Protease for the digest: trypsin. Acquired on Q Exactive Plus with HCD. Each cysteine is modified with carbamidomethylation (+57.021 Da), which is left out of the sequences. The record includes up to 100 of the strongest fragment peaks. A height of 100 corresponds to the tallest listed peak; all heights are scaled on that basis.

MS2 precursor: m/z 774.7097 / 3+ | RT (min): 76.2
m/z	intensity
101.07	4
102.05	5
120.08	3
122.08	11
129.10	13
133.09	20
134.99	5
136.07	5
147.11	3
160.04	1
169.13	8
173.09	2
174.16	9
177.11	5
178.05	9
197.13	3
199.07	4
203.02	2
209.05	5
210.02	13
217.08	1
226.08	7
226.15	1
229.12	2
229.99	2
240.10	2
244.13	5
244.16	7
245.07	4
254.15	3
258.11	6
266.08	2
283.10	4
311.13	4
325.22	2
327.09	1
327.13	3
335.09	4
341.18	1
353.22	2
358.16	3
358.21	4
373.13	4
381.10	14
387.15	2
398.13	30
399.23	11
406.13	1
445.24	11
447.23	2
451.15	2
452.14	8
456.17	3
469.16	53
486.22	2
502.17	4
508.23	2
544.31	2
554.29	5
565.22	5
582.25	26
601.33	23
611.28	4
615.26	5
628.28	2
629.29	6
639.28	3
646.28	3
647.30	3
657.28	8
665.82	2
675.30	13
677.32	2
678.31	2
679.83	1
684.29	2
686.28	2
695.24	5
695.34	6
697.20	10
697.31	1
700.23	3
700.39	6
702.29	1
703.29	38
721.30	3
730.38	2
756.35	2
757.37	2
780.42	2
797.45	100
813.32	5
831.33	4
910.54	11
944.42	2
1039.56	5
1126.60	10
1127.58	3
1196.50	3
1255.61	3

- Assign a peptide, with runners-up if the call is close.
  [Gln->pyro-Glu]-QNGDALLDEQESEIPVGVSNPK 0.99

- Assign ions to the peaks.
  147.11 = y1 | 244.16 = y2 | 358.21 = y3 | 445.24 = y4 | 544.31 = y5 | 601.33 = y6 | 700.39 = y7 | 797.45 = y8 | 399.23 = y8(2+) | 910.54 = y9 | 1126.60 = y11 | 226.08 = b2 | 283.10 = b3 | 398.13 = b4 | 469.16 = b5 | 582.25 = b6 | 1196.50 = b11 | 129.10 = y1-H2O | 226.15 = y2-H2O | 341.18 = y3-NH3 | 780.42 = y8-NH3 | 209.05 = b2-NH3 | 266.08 = b3-NH3 | 381.10 = b4-NH3 | 451.15 = b5-H2O | 452.14 = b5-NH3 | 565.22 = b6-NH3 | 677.32 = b7-H2O | 169.13 = int. PV-CO | 197.13 = int. PV | 199.07 = int. ES-H2O | 217.08 = int. ES | 229.12 = int. LD | 240.10 = int. EQ-H2O | 244.13 = int. GVS | 245.07 = int. DE | 254.15 = int. PVG | 258.11 = int. EQ | 353.22 = int. PVGV | 373.13 = int. DEQ | 387.15 = int. EQE | 486.22 = int. LDEQ | 502.17 = int. DEQE | 554.29 = int. PVGVSN | 101.07 = imm(Q) | 102.05 = imm(E)

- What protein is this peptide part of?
  Sodium/calcium exchanger membrane region domain-containing protein (VC_2522, Q9KP54), residues 165 to 186.

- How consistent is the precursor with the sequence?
  A theoretical m/z of 774.7080 puts the error at +2.1 ppm.

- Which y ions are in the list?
  y1, y2, y3, y4, y5, y6, y7, y8, y9 and y11.

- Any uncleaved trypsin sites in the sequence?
  No missed sites.